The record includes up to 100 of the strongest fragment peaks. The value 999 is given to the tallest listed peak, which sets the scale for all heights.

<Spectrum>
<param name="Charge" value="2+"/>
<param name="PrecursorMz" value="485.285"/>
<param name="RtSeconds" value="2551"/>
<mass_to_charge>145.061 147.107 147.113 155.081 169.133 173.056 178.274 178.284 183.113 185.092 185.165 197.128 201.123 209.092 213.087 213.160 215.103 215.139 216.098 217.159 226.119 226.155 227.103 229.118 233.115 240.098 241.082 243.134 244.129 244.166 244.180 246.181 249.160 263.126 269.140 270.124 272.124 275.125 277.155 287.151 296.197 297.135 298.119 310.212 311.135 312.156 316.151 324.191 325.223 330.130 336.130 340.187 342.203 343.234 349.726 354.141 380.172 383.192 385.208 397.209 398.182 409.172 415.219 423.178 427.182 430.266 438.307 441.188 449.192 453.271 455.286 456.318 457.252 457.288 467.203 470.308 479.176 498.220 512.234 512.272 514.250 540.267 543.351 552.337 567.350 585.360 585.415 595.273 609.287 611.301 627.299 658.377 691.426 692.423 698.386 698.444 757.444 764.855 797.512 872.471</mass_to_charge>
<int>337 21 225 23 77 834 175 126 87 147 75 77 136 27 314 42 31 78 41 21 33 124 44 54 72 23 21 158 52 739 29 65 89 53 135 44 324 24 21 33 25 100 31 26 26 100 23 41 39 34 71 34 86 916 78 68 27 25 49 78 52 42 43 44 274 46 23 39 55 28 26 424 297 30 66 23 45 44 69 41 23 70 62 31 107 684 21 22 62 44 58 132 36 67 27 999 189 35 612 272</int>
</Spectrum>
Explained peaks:
- 145.06: a1+
- 147.11: y1+
- 169.13: int PV-CO
- 173.06: b1+
- 185.17: int VI-CO
- 197.13: int PV
- 213.16: int VI
- 215.14: int IE-CO
- 243.13: int IE
- 244.13: a2+
- 246.18: y2+
- 272.12: b2+
- 310.21: int LPV
- 324.19: int VIE-H2O
- 325.22: y3-H2O+
- 340.19: int ELP
- 342.20: int VIE
- 343.23: y3+
- 349.73: y6++
- 385.21: b3+
- 438.31: y4-H2O+
- 453.27: int IELP
- 455.29: int VIEL
- 456.32: y4+
- 514.25: b4+
- 567.35: y5-H2O+
- 585.36: y5+
- 698.44: y6+
- 797.51: y7+
Likeliest peptide: (+43.01)-EVIELPVK [fairly confident, 90%]
Intensity explained: 54% | Residues the ladder does not order: none

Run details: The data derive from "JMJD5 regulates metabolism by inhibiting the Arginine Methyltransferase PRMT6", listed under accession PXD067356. The study's record names Homo sapiens and Mus musculus. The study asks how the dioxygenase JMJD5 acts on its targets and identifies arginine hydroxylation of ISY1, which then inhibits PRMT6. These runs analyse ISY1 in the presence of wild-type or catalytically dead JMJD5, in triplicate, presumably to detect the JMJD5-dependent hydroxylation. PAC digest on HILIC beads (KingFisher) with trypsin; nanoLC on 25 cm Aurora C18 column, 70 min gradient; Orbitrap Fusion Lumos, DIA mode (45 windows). Proteins were cut into peptides with trypsin. Tandem mass spectra were obtained on Orbitrap Fusion Lumos by means of HCD fragmentation.